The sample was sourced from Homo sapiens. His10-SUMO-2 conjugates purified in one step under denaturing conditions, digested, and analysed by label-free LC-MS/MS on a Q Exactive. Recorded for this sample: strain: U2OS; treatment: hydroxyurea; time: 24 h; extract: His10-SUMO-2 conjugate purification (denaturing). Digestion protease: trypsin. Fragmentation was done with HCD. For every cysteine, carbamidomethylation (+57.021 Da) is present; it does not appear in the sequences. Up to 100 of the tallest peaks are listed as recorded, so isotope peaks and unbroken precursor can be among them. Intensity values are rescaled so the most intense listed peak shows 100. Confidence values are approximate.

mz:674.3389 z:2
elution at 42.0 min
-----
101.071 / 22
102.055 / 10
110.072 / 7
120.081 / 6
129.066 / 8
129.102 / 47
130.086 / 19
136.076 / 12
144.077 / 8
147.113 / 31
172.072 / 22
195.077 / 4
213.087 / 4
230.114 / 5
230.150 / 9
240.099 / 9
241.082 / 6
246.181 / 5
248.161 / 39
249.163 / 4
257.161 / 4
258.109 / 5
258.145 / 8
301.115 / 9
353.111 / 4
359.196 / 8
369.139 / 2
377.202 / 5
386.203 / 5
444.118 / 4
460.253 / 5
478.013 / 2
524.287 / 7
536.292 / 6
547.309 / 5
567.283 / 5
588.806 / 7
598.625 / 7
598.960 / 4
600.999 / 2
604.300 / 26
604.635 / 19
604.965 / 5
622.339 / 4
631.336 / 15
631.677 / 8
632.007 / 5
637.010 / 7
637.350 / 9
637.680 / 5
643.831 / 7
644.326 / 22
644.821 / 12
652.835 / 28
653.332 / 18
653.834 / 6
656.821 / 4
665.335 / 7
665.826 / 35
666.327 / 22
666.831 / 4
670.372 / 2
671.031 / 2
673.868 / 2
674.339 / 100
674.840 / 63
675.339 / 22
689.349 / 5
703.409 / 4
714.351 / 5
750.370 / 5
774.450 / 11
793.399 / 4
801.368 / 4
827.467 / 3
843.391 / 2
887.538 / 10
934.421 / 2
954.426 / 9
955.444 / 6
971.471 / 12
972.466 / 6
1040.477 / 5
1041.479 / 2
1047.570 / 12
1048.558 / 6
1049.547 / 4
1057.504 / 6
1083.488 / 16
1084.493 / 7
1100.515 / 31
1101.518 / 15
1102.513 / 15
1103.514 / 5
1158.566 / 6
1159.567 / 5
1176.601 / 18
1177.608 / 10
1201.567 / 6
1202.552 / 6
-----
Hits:
- [Carbamyl]-QECLARGLETK, very high
Molecular formula: C54H94N18O20S
Bonds covered: 9 of 10
Peak identities:
parent 2+	674.339
parent 2+ isotope	674.840
y_1-H2O	129.102
y_2	248.161
parent-NH3 2+	665.826
b_9	1100.515
y_1	147.113
imm Q	101.071
b_1	172.072
parent-NH3 2+ isotope	666.327
parent 2+ 2nd isotope	675.339
y_1-NH3	130.086
y_10	1176.601
b_9-NH3	1083.488
b_9 isotope	1101.518
b_9 2nd isotope	1102.513
b_8	971.471
y_9	1047.570
y_7	774.450
imm E	102.055
y_8	887.538
y_10 isotope	1177.608
y_2-H2O	230.150
b_2	301.115
y_3-H2O	359.196
a_1	144.077
parent-H2O 2+	665.335
b_9-NH3 isotope	1084.493
y_10 2+	588.806
y_9 2+	524.287
b_10	1201.567
b_8 isotope	972.466
y_5	547.309
b_9 3rd isotope	1103.514
y_3	377.202
b_3-NH3	444.118
parent-NH3 2+ 2nd isotope	666.831
y_2 isotope	249.163
b_6	801.368
y_6	703.409